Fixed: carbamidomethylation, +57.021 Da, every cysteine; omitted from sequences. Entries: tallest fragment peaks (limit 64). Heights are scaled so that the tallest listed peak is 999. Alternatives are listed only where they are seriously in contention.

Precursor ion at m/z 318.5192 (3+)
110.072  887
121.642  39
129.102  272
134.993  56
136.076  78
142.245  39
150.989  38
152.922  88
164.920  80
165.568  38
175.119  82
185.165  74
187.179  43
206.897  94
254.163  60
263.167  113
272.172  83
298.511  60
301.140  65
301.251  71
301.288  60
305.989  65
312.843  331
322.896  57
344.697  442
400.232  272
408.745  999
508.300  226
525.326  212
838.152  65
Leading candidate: HKYPRPR
Confidence: secure, 99%
Elemental formula: C43H68N16O9; Theoretical neutral mass: 952.5355 Da; Matched intensity: 74%; Source protein: Ubiquinol-cytochrome c reductase complex assembly factor 2 (UQCC2, Q9BRT2); Residues: 70-76; Protein's organism: Homo sapiens; Observed mass: 952.536 Da; Order not fixed by the main ion series: P4-R5
Fragment annotation:
110.072,Imm-H
136.076,Imm-Y
175.119,y(1)
254.163,y(2)-H2O
263.167,y(4)²⁺
272.172,y(2)
312.843,precursor-NH3³⁺
344.697,y(5)²⁺
400.232,y(6)-NH3²⁺
408.745,y(6)²⁺
508.300,y(4)-NH3
525.326,y(4)

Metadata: The biological source of the sample is Homo sapiens. Peptides were generated by digestion with trypsin. Peptides were fragmented with HCD.